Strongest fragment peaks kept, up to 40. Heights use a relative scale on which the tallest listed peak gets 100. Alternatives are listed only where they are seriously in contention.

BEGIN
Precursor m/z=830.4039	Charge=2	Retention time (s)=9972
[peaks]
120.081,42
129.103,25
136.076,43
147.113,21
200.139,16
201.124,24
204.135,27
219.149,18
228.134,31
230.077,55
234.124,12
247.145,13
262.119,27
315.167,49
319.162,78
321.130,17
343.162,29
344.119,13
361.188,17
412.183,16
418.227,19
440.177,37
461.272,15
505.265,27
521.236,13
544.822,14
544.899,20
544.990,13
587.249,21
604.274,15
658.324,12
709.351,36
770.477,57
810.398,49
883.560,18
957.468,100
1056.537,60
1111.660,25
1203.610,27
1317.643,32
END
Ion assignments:
immonium F: 120.08
y1-H2O: 129.10
y1: 147.11
internal IN-CO: 200.14
y2: 204.14
internal FV-CO: 219.15
internal IN: 228.13
b3: 230.08
internal NF-CO: 234.12
internal FV: 247.15
internal NF: 262.12
a4: 315.17
y3: 319.16
b4: 343.16
internal NFV: 361.19
y4: 418.23
b5-NH3: 440.18
y5: 505.27
b6-NH3: 587.25
b6: 604.27
y7: 709.35
y8: 810.40
y9: 957.47
y10: 1056.54
y11: 1203.61
y12: 1317.64
Best candidate: GGDINFVFTGFSVN[Deamidated]GK
Estimated confidence: 0.99
Elemental formula: C76H110N18O24; Matched intensity: 75%; Bonds covered: 12 of 15; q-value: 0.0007; Precursor neutral mass: 1658.793 Da; Order not fixed by the main ion series: G1-D3, G10-F11

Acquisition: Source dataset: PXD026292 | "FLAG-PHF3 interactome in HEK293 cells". Taxonomy: Homo sapiens. Conditions of this sample: strain: HEK293T; material: cells (anti-FLAG immunoprecipitate); treatment: empty vector control; time: 48 h after transfection; extract: glycine eluate, trypsin digest. Proteins were subjected to digestion with trypsin. Instrument: Q Exactive, HCD.